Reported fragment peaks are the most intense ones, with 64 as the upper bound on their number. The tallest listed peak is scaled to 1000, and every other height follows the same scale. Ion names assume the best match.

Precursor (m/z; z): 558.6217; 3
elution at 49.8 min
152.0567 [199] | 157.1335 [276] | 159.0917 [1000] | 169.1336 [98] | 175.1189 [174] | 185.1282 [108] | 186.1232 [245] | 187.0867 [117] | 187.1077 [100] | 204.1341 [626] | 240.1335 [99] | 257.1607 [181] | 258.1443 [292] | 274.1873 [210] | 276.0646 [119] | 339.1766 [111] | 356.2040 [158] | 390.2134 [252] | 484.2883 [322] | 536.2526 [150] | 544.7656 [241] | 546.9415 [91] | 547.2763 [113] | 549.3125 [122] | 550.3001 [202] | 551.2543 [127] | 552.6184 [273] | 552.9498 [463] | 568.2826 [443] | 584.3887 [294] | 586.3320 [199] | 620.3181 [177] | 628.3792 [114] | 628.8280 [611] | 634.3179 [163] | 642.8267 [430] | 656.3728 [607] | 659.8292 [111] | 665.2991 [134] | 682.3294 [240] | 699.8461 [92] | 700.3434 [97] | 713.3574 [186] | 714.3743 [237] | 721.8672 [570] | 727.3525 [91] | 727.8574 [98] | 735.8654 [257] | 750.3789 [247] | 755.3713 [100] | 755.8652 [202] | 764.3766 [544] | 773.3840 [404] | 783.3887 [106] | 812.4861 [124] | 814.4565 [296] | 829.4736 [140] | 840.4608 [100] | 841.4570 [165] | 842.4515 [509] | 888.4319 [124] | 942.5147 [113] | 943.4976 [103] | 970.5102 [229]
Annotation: [(204.1341, "y2 +GK"), (390.2134, "y3 +W"), (586.3320, "y5 +PV"), (829.4736, "y7 +SR"), (659.8292, "y12^2+"), (356.2040, "b3 +QAR"), (568.2826, "b5 +PD"), (682.3294, "b7 +GG"), (544.7656, "b10^2+ +YSR"), (642.8267, "b12^2+ +PV"), (735.8654, "b13^2+ +W"), (764.3766, "b14^2+ +G"), (186.1232, "y2-18"), (187.1077, "y2-17"), (339.1766, "b3-17"), (551.2543, "b5-17"), (665.2991, "b7-17"), (536.2526, "b10-17^2+"), (634.3179, "b12-17^2+"), (727.3525, "b13-17^2+"), (755.3713, "b14-18^2+"), (755.8652, "b14-17^2+"), (552.6184, "precursor-18^3+"), (552.9498, "precursor-17^3+"), (159.0917, "imm W"), (727.8574, "b13-17^2+ isotope")]
Best candidate: QARPDGGYSRPVWGK (0.99)
PTMs: none; Elemental formula: C74H112N24O21; Theoretical neutral mass: 1672.8434 Da; Error: -0.1 ppm; Explained intensity: 46%; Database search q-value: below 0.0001; Species: Ruegeria pomeroyi; Neutral mass: 1672.843 Da; Order not fixed by the main ion series: Q1-R3, P4-D5, S9-R10, P11-V12
Probably mixed in: RIVDTAWQK [z=2] - b4 484.2883, b6 656.3728, b7 842.4515, b8 970.5102

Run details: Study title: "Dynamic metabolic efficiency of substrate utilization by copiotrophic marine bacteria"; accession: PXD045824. Species listed for the study: Alteromonas macleodii and Ruegeria pomeroyi DSS-3. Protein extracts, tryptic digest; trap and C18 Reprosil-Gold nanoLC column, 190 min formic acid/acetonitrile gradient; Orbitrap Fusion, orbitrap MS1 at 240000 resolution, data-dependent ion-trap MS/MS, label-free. Recorded for this sample: strain: DSS-3; material: cells; medium: glucose + acetate. The peptides result from digestion with trypsin. Measured on Orbitrap Fusion.